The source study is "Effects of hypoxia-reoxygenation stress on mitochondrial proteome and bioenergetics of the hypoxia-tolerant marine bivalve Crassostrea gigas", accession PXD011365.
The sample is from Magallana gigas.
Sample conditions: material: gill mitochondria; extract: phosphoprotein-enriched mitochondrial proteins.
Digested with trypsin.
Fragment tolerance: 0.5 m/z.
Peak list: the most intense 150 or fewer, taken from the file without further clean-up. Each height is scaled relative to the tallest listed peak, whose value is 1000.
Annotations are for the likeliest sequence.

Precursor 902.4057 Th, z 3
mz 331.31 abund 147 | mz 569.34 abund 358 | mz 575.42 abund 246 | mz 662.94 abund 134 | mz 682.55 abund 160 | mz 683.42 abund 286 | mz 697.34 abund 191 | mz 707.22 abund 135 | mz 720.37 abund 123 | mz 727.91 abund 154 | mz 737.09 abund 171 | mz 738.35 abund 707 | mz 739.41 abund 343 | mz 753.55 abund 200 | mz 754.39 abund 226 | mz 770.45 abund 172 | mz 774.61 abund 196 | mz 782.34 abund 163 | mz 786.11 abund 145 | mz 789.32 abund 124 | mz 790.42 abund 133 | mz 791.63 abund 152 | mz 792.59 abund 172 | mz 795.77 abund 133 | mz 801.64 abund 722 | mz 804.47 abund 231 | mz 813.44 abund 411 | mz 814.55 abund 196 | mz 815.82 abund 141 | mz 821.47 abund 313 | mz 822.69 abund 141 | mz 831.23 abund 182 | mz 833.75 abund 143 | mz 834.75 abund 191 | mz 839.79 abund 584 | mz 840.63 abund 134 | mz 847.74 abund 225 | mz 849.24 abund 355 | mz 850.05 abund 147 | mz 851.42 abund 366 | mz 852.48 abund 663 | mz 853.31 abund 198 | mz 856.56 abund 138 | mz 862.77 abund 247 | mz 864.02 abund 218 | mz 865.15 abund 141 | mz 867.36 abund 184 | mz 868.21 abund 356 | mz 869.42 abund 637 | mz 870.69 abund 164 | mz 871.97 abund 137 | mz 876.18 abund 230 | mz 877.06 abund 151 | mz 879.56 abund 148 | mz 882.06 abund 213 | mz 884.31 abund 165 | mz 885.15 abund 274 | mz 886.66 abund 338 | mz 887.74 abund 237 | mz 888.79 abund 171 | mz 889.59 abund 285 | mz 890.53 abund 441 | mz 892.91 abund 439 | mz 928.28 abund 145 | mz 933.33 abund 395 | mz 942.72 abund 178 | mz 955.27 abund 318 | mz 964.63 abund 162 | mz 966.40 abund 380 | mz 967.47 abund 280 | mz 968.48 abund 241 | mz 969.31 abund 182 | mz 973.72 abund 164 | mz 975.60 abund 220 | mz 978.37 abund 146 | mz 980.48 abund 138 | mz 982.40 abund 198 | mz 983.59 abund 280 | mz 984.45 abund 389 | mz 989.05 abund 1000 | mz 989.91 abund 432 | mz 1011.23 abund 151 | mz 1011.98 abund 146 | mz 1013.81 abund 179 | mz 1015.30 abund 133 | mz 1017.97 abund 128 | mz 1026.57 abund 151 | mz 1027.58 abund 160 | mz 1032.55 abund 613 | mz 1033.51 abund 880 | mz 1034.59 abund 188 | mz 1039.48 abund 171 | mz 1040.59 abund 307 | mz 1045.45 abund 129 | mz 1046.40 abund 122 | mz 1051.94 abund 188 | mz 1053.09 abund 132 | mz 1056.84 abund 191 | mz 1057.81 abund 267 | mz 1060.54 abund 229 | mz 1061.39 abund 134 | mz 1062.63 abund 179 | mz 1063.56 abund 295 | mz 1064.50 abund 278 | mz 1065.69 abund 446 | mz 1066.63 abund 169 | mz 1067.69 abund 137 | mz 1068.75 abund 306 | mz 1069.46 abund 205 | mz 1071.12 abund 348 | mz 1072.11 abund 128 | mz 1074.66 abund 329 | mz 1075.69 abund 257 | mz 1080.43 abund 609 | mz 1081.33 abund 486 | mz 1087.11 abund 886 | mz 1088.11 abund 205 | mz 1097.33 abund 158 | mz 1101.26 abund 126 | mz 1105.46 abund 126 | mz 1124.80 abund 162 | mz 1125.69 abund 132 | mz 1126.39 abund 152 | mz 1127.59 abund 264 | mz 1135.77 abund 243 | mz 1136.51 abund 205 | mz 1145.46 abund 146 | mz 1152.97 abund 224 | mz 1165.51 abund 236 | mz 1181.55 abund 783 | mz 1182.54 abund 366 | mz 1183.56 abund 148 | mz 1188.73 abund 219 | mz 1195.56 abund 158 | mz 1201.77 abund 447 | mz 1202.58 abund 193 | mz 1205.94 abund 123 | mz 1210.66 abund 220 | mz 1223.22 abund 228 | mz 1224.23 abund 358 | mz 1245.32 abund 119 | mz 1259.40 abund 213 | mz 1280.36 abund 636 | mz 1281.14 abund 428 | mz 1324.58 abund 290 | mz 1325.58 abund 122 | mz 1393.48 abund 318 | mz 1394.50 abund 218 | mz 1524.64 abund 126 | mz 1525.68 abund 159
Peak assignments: 331.31 y(3) +ALK, 738.35 y(6) +YDE, 851.42 y(7) +I, 966.40 y(8) +D, 1080.43 y(9) +N, 1181.55 y(10) +T, 821.47 y(14) 2+, 1040.59 y(18) 2+, 1068.75 y(19) 2+ +G, 1210.66 y(21) 2+ +PW, 569.34 b(5), 933.33 b(9), 1324.58 b(12) +MME, 662.94 b(12) 2+, 1524.64 b(14) +SL, 813.44 b(15) 2+ +T, 984.45 b(18) 2+ +NDI, 1280.36 b(23) 2+, 739.41 y(6) iso1, 967.47 y(8) iso1, 1081.33 y(9) iso1, 1182.54 y(10) iso1, 1325.58 b(12) iso1
Top hit: VADPWGGSYMMESLTNDIYDEALK (prob. 99%)
PTMs: none | Calculated monoisotopic mass: 2704.2037 Da | Error: -3.1 ppm | Intensity explained: 22% | Cleavages seen: 13 of 23 | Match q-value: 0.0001